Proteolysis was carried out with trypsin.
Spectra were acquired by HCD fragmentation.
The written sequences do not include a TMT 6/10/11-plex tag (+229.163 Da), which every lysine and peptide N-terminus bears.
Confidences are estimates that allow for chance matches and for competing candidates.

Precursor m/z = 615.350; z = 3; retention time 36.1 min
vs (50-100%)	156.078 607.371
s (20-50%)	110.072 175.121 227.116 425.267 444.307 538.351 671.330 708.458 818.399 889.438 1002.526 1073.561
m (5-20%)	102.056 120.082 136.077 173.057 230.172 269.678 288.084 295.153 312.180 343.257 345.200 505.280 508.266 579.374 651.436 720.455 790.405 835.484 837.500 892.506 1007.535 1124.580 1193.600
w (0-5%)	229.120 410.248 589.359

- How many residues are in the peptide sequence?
  It contains 14 residues.

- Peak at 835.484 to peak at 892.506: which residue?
  With a residue mass of 57.021, glycine (G) matches the gap of 57.022.

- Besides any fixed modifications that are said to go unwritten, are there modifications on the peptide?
  None.

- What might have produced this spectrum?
  ITYIDGDEGILLHR
Reliability: 99%

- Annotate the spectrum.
  102.06 is imm E, 110.07 is imm H, 136.08 is imm Y, 173.06 is DG internal, 175.12 is y1, 229.12 is ID internal, 230.17 is intact tag, 269.68 is y4(2+), 288.08 is DGD internal, 295.15 is y2-17, 312.18 is y2, 343.26 is b1, 410.25 is y7-18(2+), 425.27 is y3, 444.31 is b2, 505.28 is y9(2+), 538.35 is y4, 579.37 is a3, 589.36 is b3-18, 607.37 is b3, 651.44 is y5, 708.46 is y6, 720.46 is b4, 835.48 is b5, 837.50 is y7, 892.51 is b6, 1007.54 is b7, 1124.58 is y10, 1193.60 is b9

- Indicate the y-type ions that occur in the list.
  y1, y2, y3, y4, y5, y6, y7, y9 and y10.

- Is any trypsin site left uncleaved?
  Missed sites: 0.

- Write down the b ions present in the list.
  b1, b2, b3, b4, b5, b6, b7 and b9.

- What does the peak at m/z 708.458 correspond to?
  For m/z 708.458, the assignment is y6: the last 6 residues (GILLHR), charge 1+.